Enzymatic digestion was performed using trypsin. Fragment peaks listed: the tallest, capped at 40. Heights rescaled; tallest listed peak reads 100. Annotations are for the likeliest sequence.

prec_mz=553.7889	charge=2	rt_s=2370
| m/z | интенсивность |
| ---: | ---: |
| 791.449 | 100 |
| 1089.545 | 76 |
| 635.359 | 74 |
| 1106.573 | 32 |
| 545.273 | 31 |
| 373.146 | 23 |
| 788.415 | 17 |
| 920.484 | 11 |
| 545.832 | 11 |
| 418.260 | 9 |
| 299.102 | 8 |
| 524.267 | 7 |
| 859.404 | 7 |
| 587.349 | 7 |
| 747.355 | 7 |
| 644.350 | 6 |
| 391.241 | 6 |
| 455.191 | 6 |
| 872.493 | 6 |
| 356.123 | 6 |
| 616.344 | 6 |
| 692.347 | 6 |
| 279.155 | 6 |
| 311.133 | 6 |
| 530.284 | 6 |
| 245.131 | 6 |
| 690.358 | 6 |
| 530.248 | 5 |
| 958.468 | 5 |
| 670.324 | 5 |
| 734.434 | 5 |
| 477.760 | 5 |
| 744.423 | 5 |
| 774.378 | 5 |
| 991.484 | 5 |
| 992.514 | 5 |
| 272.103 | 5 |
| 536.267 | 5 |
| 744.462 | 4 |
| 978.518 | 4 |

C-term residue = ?
Residue: lysine (K).

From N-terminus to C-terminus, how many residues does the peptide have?
It contains 9 residues.

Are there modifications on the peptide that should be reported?
No reportable modification.

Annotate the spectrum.
391.241 = y3 +IMK; 635.359 = y5 +PF; 734.434 = y6 +V; 791.449 = y7 +G; 920.484 = y8 +E; 373.146 = b3 +WEG; 545.273 = parent-17^2; 1106.573 = parent; 245.131 = int. PF

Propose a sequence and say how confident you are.
1. WEGVPFIMK	0.99

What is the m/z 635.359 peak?
Ion: y5. m/z: 635.359. Corresponds to the last 5 residues (PFIMK), charge 1+.

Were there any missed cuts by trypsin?
It has none.

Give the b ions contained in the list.
b3.

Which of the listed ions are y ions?
y3, y5, y6, y7 and y8.